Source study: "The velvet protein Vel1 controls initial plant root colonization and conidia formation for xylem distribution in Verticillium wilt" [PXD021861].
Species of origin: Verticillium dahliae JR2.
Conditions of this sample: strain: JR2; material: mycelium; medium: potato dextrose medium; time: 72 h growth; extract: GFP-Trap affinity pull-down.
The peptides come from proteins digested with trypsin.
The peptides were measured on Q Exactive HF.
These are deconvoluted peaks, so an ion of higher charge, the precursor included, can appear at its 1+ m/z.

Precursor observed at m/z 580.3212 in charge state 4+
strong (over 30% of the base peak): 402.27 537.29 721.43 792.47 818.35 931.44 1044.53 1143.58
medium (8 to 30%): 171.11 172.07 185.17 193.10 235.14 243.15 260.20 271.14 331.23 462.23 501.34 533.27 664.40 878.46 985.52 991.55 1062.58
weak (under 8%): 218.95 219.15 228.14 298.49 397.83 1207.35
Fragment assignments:
792.47	y8
721.43	y7
931.44	b9
1044.53	b10
1143.58	b11
402.27	y4
818.35	b8
501.34	y5
664.40	y6
260.20	y2
1062.58	y12
331.23	y3
171.11	internal-IG
271.14	internal-GGGV
985.52	b21-H2O++
172.07	internal-GGG
228.14	internal-IGG
Match: ASASEEKDLIVIGGGVAGYVAAIK
Confidence in the match: confident
Other contenders: n/a
PTMs: none; Elemental formula: C103H172N26O34; Monoisotopic mass: 2317.2529 Da; Precursor mass error: +1.2 ppm; Peptide ends: one end was not made by the enzyme